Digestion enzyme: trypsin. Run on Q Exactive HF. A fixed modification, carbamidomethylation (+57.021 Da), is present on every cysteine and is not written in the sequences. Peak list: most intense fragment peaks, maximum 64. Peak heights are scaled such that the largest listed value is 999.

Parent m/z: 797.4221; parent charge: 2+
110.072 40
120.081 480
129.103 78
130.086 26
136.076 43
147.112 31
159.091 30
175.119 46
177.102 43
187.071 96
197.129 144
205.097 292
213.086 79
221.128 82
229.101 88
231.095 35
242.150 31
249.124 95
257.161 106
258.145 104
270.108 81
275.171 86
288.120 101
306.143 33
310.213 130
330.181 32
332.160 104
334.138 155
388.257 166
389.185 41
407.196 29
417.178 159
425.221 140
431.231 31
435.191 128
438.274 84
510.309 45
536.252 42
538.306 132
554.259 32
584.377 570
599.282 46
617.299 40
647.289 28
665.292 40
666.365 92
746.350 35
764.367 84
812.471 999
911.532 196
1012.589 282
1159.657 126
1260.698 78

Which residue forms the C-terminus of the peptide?
Lysine, i.e. K.

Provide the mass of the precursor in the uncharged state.
1592.830 Da, where the mass equals 2 times (m/z − 1.00728).

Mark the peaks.
147.112 -> y1 +K | 275.171 -> y2 +Q | 388.257 -> y3 +I | 584.377 -> y5 +PV | 812.471 -> y7 +PM | 911.532 -> y8 +V | 1012.589 -> y9 +T | 1159.657 -> y10 +F | 1260.698 -> y11 +T | 205.097 -> b2 +FG | 334.138 -> b3 +E | 435.191 -> b4 +T | 129.103 -> y1-H2O | 130.086 -> y1-NH3 | 257.161 -> y2-H2O | 258.145 -> y2-NH3 | 417.178 -> b4-H2O | 665.292 -> b6-H2O | 764.367 -> b7-H2O | 177.102 -> a2 | 306.143 -> a3 | 407.196 -> a4 | 187.071 -> internal GE | 197.129 -> internal VP | 221.128 -> internal TF-CO | 229.101 -> internal PM | 242.150 -> internal IQ | 249.124 -> internal TF | 270.108 -> internal GET-H2O | 288.120 -> internal GET | 310.213 -> internal PVI | 425.221 -> internal VPMP | 438.274 -> internal PVIQ | 538.306 -> internal PMPVI | 666.365 -> internal PMPVIQ | 120.081 -> imm(F)

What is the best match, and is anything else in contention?
FGETFTVPMPVIQK
Match confidence: high

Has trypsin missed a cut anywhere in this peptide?
Missed cleavages: none.